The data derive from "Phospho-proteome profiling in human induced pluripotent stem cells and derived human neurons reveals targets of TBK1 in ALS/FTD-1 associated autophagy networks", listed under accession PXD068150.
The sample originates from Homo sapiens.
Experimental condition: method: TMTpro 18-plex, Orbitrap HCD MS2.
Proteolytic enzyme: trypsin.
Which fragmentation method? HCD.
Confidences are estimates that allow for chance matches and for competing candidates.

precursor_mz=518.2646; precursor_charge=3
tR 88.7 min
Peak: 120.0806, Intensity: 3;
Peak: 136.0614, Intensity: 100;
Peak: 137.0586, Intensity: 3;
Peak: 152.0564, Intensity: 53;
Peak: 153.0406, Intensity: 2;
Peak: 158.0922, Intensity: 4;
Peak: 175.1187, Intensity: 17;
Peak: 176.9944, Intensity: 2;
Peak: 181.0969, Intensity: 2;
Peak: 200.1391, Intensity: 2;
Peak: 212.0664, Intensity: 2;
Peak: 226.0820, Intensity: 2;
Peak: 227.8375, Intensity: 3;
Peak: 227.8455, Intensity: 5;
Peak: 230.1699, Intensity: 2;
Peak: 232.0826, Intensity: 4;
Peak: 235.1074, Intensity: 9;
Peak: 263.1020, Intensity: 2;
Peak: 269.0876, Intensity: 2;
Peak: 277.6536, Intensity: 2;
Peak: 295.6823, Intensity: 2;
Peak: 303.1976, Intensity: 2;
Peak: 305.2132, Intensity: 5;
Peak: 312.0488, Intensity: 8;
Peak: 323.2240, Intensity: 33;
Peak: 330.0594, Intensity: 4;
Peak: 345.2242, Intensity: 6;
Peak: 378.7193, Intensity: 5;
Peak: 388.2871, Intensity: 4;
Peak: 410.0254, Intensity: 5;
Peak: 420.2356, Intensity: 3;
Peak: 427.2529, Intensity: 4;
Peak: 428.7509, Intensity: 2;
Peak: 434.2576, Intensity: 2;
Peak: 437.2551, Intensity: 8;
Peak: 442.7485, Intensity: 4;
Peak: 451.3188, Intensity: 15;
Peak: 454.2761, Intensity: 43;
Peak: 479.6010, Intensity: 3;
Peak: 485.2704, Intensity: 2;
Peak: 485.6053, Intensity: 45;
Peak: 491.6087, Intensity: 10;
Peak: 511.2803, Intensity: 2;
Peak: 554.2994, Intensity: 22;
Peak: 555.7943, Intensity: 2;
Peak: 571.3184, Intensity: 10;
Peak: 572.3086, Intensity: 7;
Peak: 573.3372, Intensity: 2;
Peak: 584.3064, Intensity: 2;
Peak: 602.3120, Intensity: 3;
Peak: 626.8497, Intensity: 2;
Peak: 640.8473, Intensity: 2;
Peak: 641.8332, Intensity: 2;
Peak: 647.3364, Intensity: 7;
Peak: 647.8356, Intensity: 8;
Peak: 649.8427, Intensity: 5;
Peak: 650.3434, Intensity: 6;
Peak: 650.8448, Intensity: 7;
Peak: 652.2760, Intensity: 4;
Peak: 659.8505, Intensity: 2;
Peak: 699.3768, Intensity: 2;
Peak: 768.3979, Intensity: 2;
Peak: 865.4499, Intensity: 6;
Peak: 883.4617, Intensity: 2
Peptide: (tmtpro)-ERPS(ph)QPEGLR
Match probability: 0.99
Calculated mass: 1551.7731 Da; Bond coverage: 6 of 9; Species: Homo sapiens; Measured neutral mass: 1551.772 Da; Order not shown by the fragments: P3-S4, P6-E7, G8-L9
Ion assignments: 175.1187 y1 +R; 345.2242 y3 +GL; 571.3184 y5 +PE; 699.3768 y6 +Q; 434.2576 b1 +(tmtpro)-E; 295.6823 b2^2+ +R; 158.0922 y1-NH3; 277.6536 y5-NH3^2+; 768.3979 y7-H3PO4; 865.4499 y8-H3PO4; 511.2803 y9-H3PO4^2+; 378.7193 b4-H3PO4^2+; 442.7485 b5-H3PO4^2+; 555.7943 b7-H3PO4^2+; 584.3064 b8-H3PO4^2+; 640.8473 b9-H3PO4^2+; 485.6053 p-H3PO4^3+; 305.2132 cleaved tag